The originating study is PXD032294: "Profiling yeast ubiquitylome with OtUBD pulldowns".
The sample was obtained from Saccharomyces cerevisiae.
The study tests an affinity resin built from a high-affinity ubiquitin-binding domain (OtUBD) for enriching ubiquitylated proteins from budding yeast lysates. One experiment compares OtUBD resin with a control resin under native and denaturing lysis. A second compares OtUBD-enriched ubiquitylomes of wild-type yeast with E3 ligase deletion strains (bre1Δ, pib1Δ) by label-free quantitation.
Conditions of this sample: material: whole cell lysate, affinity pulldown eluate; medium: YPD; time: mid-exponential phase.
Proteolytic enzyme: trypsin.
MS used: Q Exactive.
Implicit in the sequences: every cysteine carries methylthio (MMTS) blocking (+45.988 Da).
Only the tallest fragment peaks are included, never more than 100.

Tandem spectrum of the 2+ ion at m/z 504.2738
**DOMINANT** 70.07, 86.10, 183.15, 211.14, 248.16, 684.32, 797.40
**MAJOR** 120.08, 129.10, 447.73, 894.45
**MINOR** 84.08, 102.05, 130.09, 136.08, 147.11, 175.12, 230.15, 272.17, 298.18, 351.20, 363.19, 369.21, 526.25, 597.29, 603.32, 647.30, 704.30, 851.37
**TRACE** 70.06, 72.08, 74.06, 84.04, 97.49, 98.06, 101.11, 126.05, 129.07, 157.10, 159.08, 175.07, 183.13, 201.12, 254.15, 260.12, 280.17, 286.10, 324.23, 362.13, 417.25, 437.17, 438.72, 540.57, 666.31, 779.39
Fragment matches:
147.11: y1
248.16: y2
363.19: y3
526.25: y4
597.29: y5
684.32: y6
797.40: y7
894.45: y8
447.73: y8²⁺
211.14: b2
324.23: b3
129.10: y1-H2O
130.09: y1-NH3
230.15: y2-H2O
666.31: y6-H2O
779.39: y7-H2O
438.72: y8-H2O²⁺
183.15: a2
159.08: int(SA)
201.12: int(LS)
280.17: int(PLS-H2O)
298.18: int(PLS)
369.21: int(PLSA)
437.17: int(SAYD)
647.30: int(PLSAYD)
70.07: P immonium
74.06: T immonium
84.08: K-NH3 immonium
86.10: L/I immonium
101.11: K immonium
136.08: Y immonium
Rank 1: LPLSAYDTK
Reliability: secure, 99%
Modified residues: none | Monoisotopic mass: 1006.5335 Da | Error: -0.5 ppm | Cleavages seen: 8 of 8 | Source protein: Dolichyl-diphosphooligosaccharide--protein glycosyltransferase subunit 1 (OST1, P41543) | Precursor neutral mass: 1006.533 Da | Order not fixed by the main ion series: none